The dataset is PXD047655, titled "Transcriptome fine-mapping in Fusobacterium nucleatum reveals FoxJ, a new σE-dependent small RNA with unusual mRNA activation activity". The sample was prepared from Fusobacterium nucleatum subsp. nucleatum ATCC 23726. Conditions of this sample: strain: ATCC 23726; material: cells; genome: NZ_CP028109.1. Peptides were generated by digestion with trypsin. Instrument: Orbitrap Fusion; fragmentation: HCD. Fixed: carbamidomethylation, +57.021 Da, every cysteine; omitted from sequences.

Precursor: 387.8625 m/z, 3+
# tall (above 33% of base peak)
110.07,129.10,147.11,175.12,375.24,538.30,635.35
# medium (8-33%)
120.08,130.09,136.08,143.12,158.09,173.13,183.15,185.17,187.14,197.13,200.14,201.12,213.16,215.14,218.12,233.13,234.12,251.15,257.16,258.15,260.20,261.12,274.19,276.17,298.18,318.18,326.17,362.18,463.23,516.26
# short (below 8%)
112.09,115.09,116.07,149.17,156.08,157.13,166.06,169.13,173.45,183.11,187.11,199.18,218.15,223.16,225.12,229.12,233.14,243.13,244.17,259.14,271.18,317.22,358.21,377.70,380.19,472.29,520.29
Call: M[Oxidation]ELHPYTVR (99%)
Modified residues: oxidation on M1
Elemental formula: C51H80N14O15S
Monoisotopic mass: 1160.5648 Da
Explained intensity: 61%
Bonds covered: 5 of 8
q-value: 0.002
Protein: glycerophosphodiester phosphodiesterase (glpQ, D5REY0)
Position in protein: 303-311
Order not fixed by the main ion series: M1-H4
Peak assignments: 110.07 H immonium | 112.09 R-NH3 immonium | 136.08 Y immonium | 158.09 y1-NH3 | 173.13 int. TV-CO | 175.12 y1 | 183.11 int. TV-H2O | 201.12 int. TV | 215.14 int. EL-CO | 223.16 int. LH-CO | 225.12 int. EL-H2O | 233.13 int. PY-CO | 243.13 int. EL | 251.15 int. LH | 257.16 y2-NH3 | 261.12 int. PY | 274.19 y2 | 318.18 y5++ | 326.17 b3-CH4SO | 358.21 y3-NH3 | 362.18 int. ELH-H2O | 375.24 y3 | 377.70 y6-H2O++ | 380.19 int. ELH | 463.23 b4-CH4SO | 520.29 y4-H2O | 538.30 y4 | 635.35 y5